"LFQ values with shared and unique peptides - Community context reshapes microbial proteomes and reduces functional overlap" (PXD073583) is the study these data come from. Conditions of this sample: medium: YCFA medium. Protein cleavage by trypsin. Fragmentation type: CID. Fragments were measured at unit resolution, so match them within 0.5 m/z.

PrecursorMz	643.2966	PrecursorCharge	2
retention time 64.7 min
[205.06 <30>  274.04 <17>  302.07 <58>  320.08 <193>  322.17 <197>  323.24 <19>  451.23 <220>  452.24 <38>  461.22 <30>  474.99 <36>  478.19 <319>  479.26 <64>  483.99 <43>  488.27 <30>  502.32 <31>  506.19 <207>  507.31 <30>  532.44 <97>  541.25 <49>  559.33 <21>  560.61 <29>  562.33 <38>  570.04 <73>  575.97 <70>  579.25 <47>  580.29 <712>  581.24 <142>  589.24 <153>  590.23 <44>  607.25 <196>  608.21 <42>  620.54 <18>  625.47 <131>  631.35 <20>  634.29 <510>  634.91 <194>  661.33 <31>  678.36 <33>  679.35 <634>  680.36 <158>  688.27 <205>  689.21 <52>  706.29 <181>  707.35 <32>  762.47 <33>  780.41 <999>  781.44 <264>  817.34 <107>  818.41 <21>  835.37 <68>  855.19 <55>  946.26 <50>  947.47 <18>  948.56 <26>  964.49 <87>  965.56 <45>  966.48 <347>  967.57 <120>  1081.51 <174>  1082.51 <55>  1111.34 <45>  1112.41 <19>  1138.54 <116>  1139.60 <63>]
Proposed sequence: FGDWTVEEFR
Match probability: 0.99
Runners-up: none in contention
PTMs: none; Formula: C60H80N14O18; Monoisotopic mass: 1284.5775 Da; Explained intensity: 89%; Bond coverage: 9 of 9; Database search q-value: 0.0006; Protein match: Phosphoglucomutase (SAMN02745229_04039, A0A1M6G7G0); Protein's organism: Butyrivibrio fibrisolvens; Residues whose order the peaks leave open: none
Annotated peaks:
mz,ion
205.06,b(2)
302.07,b(3)-H2O
320.08,b(3)
322.17,y(2)
451.23,y(3)
452.24,y(3) 13C
478.19,a(4)
488.27,b(4)-H2O
506.19,b(4)
507.31,b(4) 13C
532.44,y(8)-H2O²⁺
541.25,y(8)²⁺
562.33,y(4)-H2O
579.25,a(5)
580.29,y(4)
581.24,y(4) 13C
589.24,b(5)-H2O
590.23,b(5)-H2O 13C
607.25,b(5)
608.21,b(5) 13C
634.29,p-H2O²⁺
661.33,y(5)-H2O
678.36,a(6)
679.35,y(5)
680.36,y(5) 13C
688.27,b(6)-H2O
689.21,b(6)-H2O 13C
706.29,b(6)
707.35,b(6) 13C
762.47,y(6)-H2O
780.41,y(6)
781.44,y(6) 13C
817.34,b(7)-H2O
818.41,b(7)-H2O 13C
835.37,b(7)
948.56,y(7)-H2O
964.49,b(8)
965.56,b(8) 13C
966.48,y(7)
967.57,y(7) 13C
1081.51,y(8)
1082.51,y(8) 13C
1111.34,b(9)
1112.41,b(9) 13C
1138.54,y(9)
1139.60,y(9) 13C